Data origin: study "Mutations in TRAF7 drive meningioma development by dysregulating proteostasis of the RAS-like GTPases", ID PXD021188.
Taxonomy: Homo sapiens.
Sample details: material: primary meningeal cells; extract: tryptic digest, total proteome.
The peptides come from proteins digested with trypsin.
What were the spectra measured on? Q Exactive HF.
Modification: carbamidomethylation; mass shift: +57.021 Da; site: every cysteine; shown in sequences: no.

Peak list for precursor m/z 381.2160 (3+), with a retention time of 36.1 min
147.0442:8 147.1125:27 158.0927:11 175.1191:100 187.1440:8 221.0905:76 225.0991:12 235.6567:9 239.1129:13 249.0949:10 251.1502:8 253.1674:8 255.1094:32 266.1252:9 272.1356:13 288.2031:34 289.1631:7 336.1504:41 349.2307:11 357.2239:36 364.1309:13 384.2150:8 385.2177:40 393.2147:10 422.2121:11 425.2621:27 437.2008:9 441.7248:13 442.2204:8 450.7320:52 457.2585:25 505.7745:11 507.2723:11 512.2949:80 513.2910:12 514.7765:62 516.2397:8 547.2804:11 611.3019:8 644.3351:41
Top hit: IDRIPERDK
Conf.: 99%
Monoisotopic mass: 1140.6251 Da | Precursor error: +0.9 ppm | Intensity explained: 27% | Bond coverage: 6 of 8 | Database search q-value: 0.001 | Protein match: Regulator of nonsense transcripts 3B (UPF3B, Q9BZI7) | Organism: Homo sapiens | Observed mass: 1140.626 Da | Stretches of unproven order: E6-D8
Ions assigned: 147.1125 y1, 547.2804 y4, 644.3351 y5, 457.2585 y7 2+, 514.7765 y8 2+, 385.2177 b3, 505.7745 y8-H2O 2+, 357.2239 a3